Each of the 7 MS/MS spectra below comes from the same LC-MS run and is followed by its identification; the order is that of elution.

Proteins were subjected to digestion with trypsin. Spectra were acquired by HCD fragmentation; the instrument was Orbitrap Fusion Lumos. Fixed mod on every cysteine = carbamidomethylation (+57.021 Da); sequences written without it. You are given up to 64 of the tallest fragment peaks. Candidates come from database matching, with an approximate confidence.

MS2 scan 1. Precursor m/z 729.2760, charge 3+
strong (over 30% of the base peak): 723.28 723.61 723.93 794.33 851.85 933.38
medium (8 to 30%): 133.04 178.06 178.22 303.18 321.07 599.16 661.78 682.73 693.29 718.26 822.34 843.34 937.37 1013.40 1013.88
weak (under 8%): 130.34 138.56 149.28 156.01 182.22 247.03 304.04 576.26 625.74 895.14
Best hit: CCYDGAHRNDDETCEQR
Estimated confidence: near certain
Calculated mass: 2184.8007 Da
Share of listed intensity explained: 71%
Labelled peaks: y2 at 303.18, y5 at 693.29, y6 at 822.34, y7 at 937.37, y10++ at 661.78, y13++ at 794.33, y14++ at 851.85, y15++ at 933.38, y16++ at 1013.40, b2 at 321.07, b4 at 599.16, b11++ at 682.73, y14-NH3++ at 843.34, a1 at 133.04, parent-H2O+++ at 723.28, parent-NH3+++ at 723.61

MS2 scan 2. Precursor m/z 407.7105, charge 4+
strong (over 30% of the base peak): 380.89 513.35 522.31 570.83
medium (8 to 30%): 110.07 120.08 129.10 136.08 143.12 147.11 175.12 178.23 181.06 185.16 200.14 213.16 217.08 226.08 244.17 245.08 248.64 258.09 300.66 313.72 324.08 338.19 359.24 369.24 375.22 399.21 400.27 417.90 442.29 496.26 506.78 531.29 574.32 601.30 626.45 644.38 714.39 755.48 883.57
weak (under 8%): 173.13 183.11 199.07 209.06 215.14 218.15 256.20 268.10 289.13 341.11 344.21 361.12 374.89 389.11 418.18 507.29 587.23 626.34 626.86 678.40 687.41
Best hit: ENDEPCKEILRPK
Estimated confidence: near certain
Calculated mass: 1626.8036 Da
Share of listed intensity explained: 52%
Labelled peaks: y1 at 147.11, y2 at 244.17, y3 at 400.27, y4 at 513.35, y5 at 626.45, y5++ at 313.72, y6 at 755.48, y7 at 883.57, y7++ at 442.29, y8++ at 522.31, y9++ at 570.83, y9+++ at 380.89, y1-H2O at 129.10, y6-H2O++ at 369.24, y10-H2O++ at 626.34, b2-H2O at 226.08, b3-H2O at 341.11, int DE-CO at 217.08, int DE at 245.08, int PC at 258.09, int CK at 289.13, int CKE at 418.18

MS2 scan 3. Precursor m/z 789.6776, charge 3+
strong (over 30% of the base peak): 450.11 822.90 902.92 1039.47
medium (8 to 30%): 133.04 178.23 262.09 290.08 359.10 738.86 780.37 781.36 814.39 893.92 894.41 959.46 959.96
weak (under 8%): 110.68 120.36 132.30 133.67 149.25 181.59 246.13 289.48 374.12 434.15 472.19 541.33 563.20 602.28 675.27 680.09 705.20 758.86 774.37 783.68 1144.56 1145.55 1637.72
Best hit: CECICPAGFQGSACEVTHRK
Estimated confidence: very likely
Calculated mass: 2366.0024 Da
Share of listed intensity explained: 76%
Labelled peaks: y4 at 541.33, y10 at 1144.56, y13++ at 738.86, y14++ at 774.37, y15++ at 822.90, y16++ at 902.92, y17++ at 959.46, y18++ at 1039.47, b2 at 290.08, b3 at 450.11, b4 at 563.20, y15-NH3++ at 814.39, y16-H2O++ at 893.92, y16-NH3++ at 894.41, a1 at 133.04, a2 at 262.09, parent-H2O+++ at 783.68, y17++ M+1 at 959.96

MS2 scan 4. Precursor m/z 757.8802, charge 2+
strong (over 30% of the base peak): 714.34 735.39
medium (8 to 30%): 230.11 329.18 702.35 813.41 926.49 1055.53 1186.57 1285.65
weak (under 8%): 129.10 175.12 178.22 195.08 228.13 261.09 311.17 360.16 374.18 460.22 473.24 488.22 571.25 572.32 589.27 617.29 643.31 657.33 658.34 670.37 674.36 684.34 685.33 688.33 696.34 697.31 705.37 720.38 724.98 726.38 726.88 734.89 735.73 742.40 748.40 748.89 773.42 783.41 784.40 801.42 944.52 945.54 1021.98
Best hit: TQVMELVPPANCR
Estimated confidence: near certain
Calculated mass: 1513.7381 Da
Share of listed intensity explained: 69%
Labelled peaks: y1 at 175.12, y5 at 617.29, y6 at 714.34, y7 at 813.41, y8 at 926.49, y9 at 1055.53, y10 at 1186.57, y11 at 1285.65, b2 at 230.11, b3 at 329.18, b4 at 460.22, b5 at 589.27, b6 at 702.35, b7 at 801.42, y6-NH3 at 697.31, b3-H2O at 311.17, b5-H2O at 571.25, b6-H2O at 684.34, b6-NH3 at 685.33, b7-H2O at 783.41, b7-NH3 at 784.40, a6 at 674.36, a7 at 773.42, int QV at 228.13, int ME at 261.09, int VME at 360.16, int MEL at 374.18, int VMEL at 473.24, int QVME at 488.22

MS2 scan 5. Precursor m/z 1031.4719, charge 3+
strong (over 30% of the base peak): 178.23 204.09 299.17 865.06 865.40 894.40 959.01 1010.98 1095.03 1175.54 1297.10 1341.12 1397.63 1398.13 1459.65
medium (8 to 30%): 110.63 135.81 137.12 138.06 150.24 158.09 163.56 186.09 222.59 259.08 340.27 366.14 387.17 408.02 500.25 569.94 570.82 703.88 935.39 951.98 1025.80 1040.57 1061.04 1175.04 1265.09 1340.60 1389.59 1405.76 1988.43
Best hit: NAINSPM[Oxidation]CPAPVEVHPEDSLLEENEER
Estimated confidence: very likely
Calculated mass: 3091.3863 Da
Share of listed intensity explained: 40%
Labelled peaks: y12 at 1459.65, y17++ at 1010.98, y19++ at 1095.03, y20++ at 1175.04, y22++ at 1297.10, y23++ at 1340.60, b2 at 186.09, b3 at 299.17, b5 at 500.25, b13 at 1397.63, b23-NH3++ at 1265.09, a2 at 158.09, parent-NH3+++ at 1025.80, y20++ M+1 at 1175.54

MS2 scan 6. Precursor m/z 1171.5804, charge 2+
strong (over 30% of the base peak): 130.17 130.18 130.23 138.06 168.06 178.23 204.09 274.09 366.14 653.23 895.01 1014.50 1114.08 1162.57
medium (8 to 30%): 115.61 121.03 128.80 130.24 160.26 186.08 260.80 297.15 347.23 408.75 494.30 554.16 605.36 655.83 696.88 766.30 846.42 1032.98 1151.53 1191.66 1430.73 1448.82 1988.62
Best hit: DCYDVLQTRPSGAQSGIFSIK
Estimated confidence: very likely
Calculated mass: 2341.1372 Da
Share of listed intensity explained: 36%
Labelled peaks: y3 at 347.23, y4 at 494.30, y17++ at 895.01, y20++ at 1114.08, b4 at 554.16, b5 at 653.23, b6 at 766.30, b9 at 1151.53, b19-H2O++ at 1032.98, parent-H2O++ at 1162.57

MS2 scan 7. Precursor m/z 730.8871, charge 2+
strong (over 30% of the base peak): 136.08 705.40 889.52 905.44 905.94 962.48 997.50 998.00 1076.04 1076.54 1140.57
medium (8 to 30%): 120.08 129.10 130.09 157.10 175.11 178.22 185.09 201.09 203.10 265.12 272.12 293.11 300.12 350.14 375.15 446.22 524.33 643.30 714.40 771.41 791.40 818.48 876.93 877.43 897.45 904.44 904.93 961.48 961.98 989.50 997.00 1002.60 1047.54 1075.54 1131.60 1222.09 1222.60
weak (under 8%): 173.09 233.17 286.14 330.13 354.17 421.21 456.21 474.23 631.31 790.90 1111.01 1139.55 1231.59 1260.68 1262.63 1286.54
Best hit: AEEELALPGGFLSK
Estimated confidence: very likely
Calculated mass: 1459.7559 Da
Share of listed intensity explained: 18%
Labelled peaks: y7 at 705.40, y8 at 818.48, y9 at 889.52, y10 at 1002.60, y12 at 1260.68, b2 at 201.09, b3 at 330.13, b6 at 643.30, y1-H2O at 129.10, y1-NH3 at 130.09, a2 at 173.09, imm(F) at 120.08